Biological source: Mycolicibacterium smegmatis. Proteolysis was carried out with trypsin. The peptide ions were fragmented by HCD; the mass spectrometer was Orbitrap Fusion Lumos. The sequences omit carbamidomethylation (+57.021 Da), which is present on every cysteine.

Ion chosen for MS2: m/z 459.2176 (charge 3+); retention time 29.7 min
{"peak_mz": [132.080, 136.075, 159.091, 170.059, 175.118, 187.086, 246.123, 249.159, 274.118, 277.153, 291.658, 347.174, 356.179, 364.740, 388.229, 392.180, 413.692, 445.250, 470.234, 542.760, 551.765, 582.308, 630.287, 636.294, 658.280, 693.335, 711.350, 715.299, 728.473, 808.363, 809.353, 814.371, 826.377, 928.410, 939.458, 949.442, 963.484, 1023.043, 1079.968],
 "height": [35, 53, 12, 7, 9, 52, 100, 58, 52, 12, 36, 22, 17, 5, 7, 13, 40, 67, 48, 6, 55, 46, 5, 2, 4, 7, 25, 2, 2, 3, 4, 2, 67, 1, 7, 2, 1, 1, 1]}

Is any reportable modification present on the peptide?
No, there is none to report.

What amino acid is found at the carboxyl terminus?
Residue: arginine (R).

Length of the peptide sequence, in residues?
11 amino acid residues.

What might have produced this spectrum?
SWYLDEHGVNR, probability 99%

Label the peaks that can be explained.
Y immonium: 136.075
W immonium: 159.091
y1: 175.118
a2: 246.123
internal-YL-CO: 249.159
b2: 274.118
internal-YL: 277.153
y5²⁺: 291.658
y6-H2O²⁺: 347.174
y6²⁺: 356.179
y3: 388.229
internal-YLD: 392.180
y7²⁺: 413.692
y4: 445.250
y8²⁺: 470.234
y9-H2O²⁺: 542.760
y9²⁺: 551.765
y5: 582.308
y10-NH3²⁺: 636.294
y6-H2O: 693.335
y6: 711.350
y7-H2O: 808.363
y7-NH3: 809.353
y7: 826.377
y8: 939.458

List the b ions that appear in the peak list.
b2.

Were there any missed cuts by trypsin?
None present.

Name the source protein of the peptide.
Monooxygenase (MSMEG_1030, A0QR91), residues 456 to 466; number of other genes with the same peptide: 1.